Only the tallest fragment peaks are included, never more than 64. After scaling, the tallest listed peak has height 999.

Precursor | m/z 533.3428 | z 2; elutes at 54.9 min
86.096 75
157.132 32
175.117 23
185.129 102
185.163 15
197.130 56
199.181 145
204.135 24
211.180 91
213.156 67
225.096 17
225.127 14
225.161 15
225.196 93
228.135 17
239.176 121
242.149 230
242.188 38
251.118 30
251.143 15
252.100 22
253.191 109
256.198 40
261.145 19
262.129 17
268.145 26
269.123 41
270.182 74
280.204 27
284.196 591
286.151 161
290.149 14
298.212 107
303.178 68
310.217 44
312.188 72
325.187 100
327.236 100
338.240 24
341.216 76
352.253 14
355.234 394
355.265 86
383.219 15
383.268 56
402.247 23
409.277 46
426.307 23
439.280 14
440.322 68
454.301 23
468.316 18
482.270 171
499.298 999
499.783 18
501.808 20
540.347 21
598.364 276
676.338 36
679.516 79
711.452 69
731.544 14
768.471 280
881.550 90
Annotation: y1 (175.12), y2 (303.18), y3 (402.25), y4 (499.30), y5 (598.36), y6 (711.45), y7 (768.47), y8 (881.55), b2 (185.13), b3 (298.21), b4 (355.23), b5 (468.32), y2-NH3 (286.15), y4-NH3 (482.27), b3-H2O (280.20), a2 (157.13), a4 (327.24), a5 (440.32), int VQ (228.14), int GLV (270.18), int LLG (284.20), int PVQ (325.19), Imm-L/I (86.10)
First choice: ALLGLVPVQR (very strong, 99%)
Modified residues: none
Calculated monoisotopic mass: 1064.6706 Da
Precursor error: +0.4 ppm
Explained intensity: 67%
Backbone bonds with an ion: 8 of 9
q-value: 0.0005
From protein: Anion exchange protein (SLC4A1, A0ABI7ZBZ1)
Organism: Felis catus
Order taken from the database: A1-L2

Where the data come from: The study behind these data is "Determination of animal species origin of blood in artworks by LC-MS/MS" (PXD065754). Tryptic digestion (2 h, 25 °C, 50 mM NH4HCO3), C18 cleanup, dried; nanoLC on PepMap C18 trap and analytical column, formic acid water/acetonitrile gradient, ESI-Q-TOF MS/MS in positive mode, data-dependent top-10 fragmentation. Conditions of this sample: extract: tryptic peptide digest. The proteins were cleaved with trypsin. The data come from timsTOF HT.